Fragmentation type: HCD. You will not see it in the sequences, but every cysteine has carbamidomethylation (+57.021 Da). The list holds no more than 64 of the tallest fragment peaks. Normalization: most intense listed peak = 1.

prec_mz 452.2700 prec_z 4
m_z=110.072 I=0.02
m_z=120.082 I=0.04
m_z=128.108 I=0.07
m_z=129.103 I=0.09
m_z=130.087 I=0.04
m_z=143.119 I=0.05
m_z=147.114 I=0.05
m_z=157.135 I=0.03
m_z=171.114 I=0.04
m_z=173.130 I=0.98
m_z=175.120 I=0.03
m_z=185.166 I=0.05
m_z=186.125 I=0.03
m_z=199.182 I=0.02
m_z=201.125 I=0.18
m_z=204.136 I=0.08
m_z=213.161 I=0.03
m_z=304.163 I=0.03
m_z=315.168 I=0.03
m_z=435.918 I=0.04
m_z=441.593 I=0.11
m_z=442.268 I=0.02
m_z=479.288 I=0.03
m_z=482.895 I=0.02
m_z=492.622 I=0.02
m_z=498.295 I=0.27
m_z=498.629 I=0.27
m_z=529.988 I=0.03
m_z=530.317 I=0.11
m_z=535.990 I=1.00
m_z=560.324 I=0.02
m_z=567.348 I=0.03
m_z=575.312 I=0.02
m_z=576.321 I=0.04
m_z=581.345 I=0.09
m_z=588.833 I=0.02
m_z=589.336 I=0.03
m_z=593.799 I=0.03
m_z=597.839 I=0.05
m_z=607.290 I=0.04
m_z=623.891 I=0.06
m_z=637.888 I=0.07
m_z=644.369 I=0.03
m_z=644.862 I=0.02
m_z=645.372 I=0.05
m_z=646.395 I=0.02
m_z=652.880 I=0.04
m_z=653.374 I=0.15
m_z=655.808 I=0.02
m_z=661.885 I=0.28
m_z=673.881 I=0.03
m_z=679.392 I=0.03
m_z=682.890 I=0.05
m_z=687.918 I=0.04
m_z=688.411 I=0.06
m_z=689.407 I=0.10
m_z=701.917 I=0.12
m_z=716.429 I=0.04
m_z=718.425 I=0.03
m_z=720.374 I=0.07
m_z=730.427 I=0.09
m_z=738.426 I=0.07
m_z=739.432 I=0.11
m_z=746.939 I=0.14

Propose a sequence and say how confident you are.
SILGLPHRPRPHLQGK 0.90

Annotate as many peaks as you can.
y1 147.114
y2 204.136
y6 679.392
y11++ 661.885
y11+++ 441.593
y12+++ 479.288
y13++ 746.939
y13+++ 498.295
y14+++ 535.990
b2 201.125
b7 718.425
y1-H2O 129.103
y1-NH3 130.087
y2-H2O 186.125
y3-NH3 315.168
y11-NH3++ 653.374
y13-NH3++ 738.426
a2 173.130
internal-LG-CO 143.119
internal-LG 171.114
H immonium 110.072
y13+++ 13C 498.629